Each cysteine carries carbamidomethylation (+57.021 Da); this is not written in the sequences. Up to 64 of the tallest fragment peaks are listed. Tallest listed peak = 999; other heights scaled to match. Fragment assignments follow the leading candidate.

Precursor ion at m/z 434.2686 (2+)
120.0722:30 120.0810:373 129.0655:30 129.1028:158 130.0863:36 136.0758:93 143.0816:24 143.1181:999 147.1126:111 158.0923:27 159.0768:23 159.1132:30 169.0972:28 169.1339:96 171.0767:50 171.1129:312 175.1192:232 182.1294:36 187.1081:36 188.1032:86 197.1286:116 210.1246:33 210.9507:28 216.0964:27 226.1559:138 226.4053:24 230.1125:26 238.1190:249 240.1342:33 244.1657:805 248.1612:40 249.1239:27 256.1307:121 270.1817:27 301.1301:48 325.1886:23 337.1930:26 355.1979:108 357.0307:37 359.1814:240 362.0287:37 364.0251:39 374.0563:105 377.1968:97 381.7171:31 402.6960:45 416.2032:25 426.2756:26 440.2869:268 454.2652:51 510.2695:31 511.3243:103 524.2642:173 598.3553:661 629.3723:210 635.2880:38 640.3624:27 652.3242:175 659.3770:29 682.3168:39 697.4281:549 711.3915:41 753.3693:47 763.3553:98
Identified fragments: {"y1-H2O": 129.1028, "y1-NH3": 130.0863, "a2": 143.1181, "y1": 147.1126, "SA internal": 159.0768, "VS-CO internal": 159.1132, "AP internal": 169.0972, "PV-CO internal": 169.1339, "b2": 171.1129, "VS internal": 187.1081, "PV internal": 197.1286, "y2-H2O": 226.1559, "SAP-H2O internal": 238.1190, "y2": 244.1657, "SAP internal": 256.1307, "b3": 270.1817, "VSAP internal": 355.1979, "y4": 440.2869, "y5": 511.3243, "y6": 598.3553, "y7": 697.4281}
Shortlist:
#1 GIVSAPVPK (0.99)
PTMs: none
Chemical formula: C40H70N10O11
Monoisotopic mass: 866.5226 Da
Precursor error: +0.1 ppm
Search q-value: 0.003
Peptide ends: one end was not made by the enzyme
Stretches of unproven order: G1-I2, P6-V7

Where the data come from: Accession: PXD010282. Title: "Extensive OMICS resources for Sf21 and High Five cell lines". Organisms in this study: Spodoptera frugiperda and Trichoplusia ni. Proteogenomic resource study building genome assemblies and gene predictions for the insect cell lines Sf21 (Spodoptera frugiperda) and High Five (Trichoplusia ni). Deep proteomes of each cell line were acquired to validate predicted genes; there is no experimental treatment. Experimental condition: strain: High Five; material: cells; extract: tryptic peptides, high pH reversed-phase prefractionated; method: MaxQuant Andromeda peak list, HCD FTMS. The peptides come from proteins digested with trypsin. Fragments with a clear isotope pattern were recalculated as singly charged ions.